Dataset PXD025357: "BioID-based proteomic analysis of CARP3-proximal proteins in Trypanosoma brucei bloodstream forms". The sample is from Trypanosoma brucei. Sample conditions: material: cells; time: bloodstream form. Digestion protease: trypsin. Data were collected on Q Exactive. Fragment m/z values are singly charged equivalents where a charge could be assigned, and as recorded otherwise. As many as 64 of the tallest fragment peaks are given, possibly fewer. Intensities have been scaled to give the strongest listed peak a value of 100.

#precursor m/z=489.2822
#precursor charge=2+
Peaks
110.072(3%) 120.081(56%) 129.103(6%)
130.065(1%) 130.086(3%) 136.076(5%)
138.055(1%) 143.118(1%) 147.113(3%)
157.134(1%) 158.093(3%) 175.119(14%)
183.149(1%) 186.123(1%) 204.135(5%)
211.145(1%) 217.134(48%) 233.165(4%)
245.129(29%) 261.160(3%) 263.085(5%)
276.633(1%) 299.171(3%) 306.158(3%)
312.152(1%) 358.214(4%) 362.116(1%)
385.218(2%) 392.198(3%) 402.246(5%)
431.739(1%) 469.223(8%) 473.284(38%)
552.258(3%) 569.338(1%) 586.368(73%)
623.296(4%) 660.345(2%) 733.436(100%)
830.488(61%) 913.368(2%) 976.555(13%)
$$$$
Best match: FPFLANLR (99%)
Mods: none
Formula: C48H72N12O10
Precursor mass error: +0.4 ppm
Cleavages seen: 6 of 7
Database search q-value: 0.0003
Protein match: Cation-transporting ATPase, putative (Tb08.12O16.210, Q57YG5)
Order not shown by the fragments: N6-L7
Interpreted peaks: 733.436 -> y6, 586.368 -> y5, 830.488 -> y7, 120.081 -> imm. F, 217.134 -> a2, 473.284 -> y4, 245.129 -> b2, 175.119 -> y1, 402.246 -> y3, 233.165 -> int FL-CO, 358.214 -> int PFL, 299.171 -> int LAN, 261.160 -> int FL, 392.198 -> b3, 158.093 -> y1-NH3, 385.218 -> y3-NH3, 569.338 -> y5-NH3